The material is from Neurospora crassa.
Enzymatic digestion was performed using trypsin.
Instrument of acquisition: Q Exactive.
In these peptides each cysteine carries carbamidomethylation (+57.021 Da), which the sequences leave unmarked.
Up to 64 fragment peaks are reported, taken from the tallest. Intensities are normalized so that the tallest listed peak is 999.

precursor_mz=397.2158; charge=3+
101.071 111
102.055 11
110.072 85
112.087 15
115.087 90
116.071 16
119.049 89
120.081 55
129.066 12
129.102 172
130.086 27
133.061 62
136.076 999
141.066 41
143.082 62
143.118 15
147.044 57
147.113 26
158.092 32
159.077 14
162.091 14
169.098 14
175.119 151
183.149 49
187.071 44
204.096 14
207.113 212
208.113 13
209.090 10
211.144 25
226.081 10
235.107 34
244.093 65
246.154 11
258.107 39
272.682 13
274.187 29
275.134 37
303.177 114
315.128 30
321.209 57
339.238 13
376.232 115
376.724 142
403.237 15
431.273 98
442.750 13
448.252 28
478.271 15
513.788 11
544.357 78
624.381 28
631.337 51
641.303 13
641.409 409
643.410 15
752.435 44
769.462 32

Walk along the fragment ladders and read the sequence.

Charge 3+ and m/z 397.2158 put the neutral mass of the precursor at 1188.626 Da.

The y series is read from the C-terminus and starts from water plus a proton (19.018):
y1 175.119: +156.101 = R
y2 246.154: +71.035 = A
y3 303.177: +57.023 = G
y4 431.273: +128.096 = K
y5 544.357: +113.084 = L/I
y6 641.409: +97.052 = P
y7 769.462: +128.053 = Q
From: last y ion; to: whole peptide (MH+); difference: 420.17 = a gap that this step does not resolve

So far the sequence reads [420.17 Da]QPLKGAR, with masses in place of the unread parts. L stands for leucine or isoleucine, which have the same mass.

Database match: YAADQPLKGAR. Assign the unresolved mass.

- YAAD: calculated 420.164, observed 420.17
Total: 1188.625 Da calculated, 1188.626 Da from the precursor.

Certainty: 0.99
Peak assignments: 101.071 immonium Q, 112.087 immonium R-NH3, 115.087 internal AA-CO, 129.066 internal GA, 136.076 immonium Y, 143.082 internal AA, 158.092 y1-NH3, 159.077 internal AD-CO, 175.119 y1, 183.149 internal PL-CO, 187.071 internal AD, 207.113 a2, 211.144 internal PL, 235.107 b2, 244.093 internal DQ, 246.154 y2, 258.107 internal AAD, 272.682 y5 2+, 303.177 y3, 315.128 internal ADQ, 321.209 y6 2+, 339.238 internal PLK, 376.724 y7-NH3 2+, 431.273 y4, 442.750 y8 2+, 478.271 y9 2+, 513.788 y10 2+, 544.357 y5, 624.381 y6-NH3, 641.409 y6, 752.435 y7-NH3, 769.462 y7